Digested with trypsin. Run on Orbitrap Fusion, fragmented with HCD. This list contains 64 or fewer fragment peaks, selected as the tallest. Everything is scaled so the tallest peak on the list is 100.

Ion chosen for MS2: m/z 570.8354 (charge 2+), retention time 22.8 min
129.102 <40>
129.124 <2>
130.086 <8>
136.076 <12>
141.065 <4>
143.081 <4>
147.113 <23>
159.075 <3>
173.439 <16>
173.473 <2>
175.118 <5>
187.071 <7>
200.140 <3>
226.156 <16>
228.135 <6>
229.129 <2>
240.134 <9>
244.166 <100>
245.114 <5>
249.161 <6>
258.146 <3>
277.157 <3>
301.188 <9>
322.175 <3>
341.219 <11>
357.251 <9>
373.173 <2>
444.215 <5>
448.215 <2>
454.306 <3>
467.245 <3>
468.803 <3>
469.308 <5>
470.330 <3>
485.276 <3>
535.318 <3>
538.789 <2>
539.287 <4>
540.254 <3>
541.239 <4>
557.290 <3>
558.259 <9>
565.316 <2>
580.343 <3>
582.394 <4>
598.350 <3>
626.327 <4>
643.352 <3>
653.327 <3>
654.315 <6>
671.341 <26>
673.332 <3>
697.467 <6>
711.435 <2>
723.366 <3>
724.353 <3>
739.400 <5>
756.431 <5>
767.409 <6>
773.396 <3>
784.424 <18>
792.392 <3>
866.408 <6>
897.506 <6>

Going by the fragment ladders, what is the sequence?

The precursor is at m/z 570.8354, its charge is 2+, and its neutral mass is 1139.656 Da.

Beginning at water plus a proton (19.018), read the y ions from the C-terminus:
y1 147.113: +128.095 = K
y2 244.166: +97.053 = P
y3 357.251: +113.085 = L/I
y4 470.330: +113.079 = L/I
y6 697.467: +227.137 = a gap, perhaps A + R, or L/I + N, or Q + V
From the last y ion up to MH+: 443.20 = unidentified residues

Reading from the N-terminal end, the b series starts at a proton (1.007):
b ion 187.071: +186.064 = a gap, perhaps W, or A + D, or E + G
b ion 444.215: +257.144 = a gap, perhaps E + K, or R + T
b ion 558.259: +114.044 = N
b ion 671.341: +113.082 = L/I
b ion 784.424: +113.083 = L/I
b ion 897.506: +113.082 = L/I
What remains between the final b ion and the whole peptide (MH+, less water)? 225.15 = a gap, perhaps K + P

So far the sequence reads [gap 186.064][gap 257.144]NLLLPK, with masses in place of the unread parts. L is written for L/I.

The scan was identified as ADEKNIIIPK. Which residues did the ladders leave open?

- AD: calculated 186.064, observed 186.064
- EK: calculated 257.138, observed 257.144
Calculated mass 1139.655 Da; observed 1139.656 Da.

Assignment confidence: high
Fragment assignments:
y1 147.11
y2 244.17
y3 357.25
y4 470.33
y6 697.47
y9(2+) 535.32
b2 187.07
b4 444.22
b5 558.26
b6 671.34
b7 784.42
b8 897.51
y1-H2O 129.10
y1-NH3 130.09
y2-H2O 226.16
y8-H2O(2+) 468.80
b6-H2O 653.33
b6-NH3 654.32
a2 159.08
a7 756.43
internal NI-CO 200.14
internal NI 228.14
internal EK-H2O 240.13
internal EK 258.15
internal NII 341.22
internal DEK 373.17
internal NIII 454.31
internal EKNI 485.28